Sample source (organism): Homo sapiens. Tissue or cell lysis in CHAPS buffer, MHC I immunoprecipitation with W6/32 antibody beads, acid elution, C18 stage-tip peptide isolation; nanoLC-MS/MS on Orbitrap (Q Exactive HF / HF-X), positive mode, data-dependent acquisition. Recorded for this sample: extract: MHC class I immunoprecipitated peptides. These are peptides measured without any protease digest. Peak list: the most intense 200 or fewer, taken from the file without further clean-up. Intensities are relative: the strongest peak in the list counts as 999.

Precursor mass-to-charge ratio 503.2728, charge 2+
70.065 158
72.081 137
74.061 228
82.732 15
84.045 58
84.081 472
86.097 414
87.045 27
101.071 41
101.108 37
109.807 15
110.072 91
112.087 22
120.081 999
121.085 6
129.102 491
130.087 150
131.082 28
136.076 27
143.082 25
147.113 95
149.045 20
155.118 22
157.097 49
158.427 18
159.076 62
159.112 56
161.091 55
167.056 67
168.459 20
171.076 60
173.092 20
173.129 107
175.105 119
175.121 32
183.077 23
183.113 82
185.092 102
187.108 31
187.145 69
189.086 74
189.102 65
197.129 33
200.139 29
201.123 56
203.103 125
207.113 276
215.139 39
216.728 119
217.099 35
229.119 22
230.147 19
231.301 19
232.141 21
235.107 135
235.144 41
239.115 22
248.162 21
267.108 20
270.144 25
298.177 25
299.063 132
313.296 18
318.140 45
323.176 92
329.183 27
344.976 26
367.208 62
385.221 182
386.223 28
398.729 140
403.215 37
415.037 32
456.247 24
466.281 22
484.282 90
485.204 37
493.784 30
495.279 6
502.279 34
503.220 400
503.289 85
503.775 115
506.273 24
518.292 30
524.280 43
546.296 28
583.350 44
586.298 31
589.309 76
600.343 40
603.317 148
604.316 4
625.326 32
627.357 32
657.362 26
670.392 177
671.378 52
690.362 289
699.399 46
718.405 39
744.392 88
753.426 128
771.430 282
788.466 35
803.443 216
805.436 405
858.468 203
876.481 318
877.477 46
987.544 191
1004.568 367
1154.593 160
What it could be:
1. FSTSVVHTK: 0.99
Modified residues: none
Molecular formula: C45H72N12O14
Backbone bonds with an ion: 8 of 8
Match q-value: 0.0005
Protein: E3 ubiquitin-protein ligase RNF10 (RNF10, Q8N5U6)
Protein positions: 803-811
Neutral mass: 1004.531 Da
Residues whose order the peaks leave open: none
Identified fragments: y1 147.11, y2 248.16, y3 385.22, y4 484.28, y5 583.35, y6 670.39, y7 771.43, y8 858.47, b2 235.11, y1-H2O 129.10, y1-NH3 130.09, y2-H2O 230.15, y3-H2O 367.21, y4-H2O 466.28, y7-H2O 753.43, b2-H2O 217.10, b3-H2O 318.14, b6-H2O 603.32, a2 207.11, Imm-V 72.08, Imm-T 74.06, Imm-K-NH3 84.08, Imm-K 101.11, Imm-H 110.07, Imm-F 120.08, Imm-F M+1 121.09, y3 M+1 386.22, b6-H2O M+1 604.32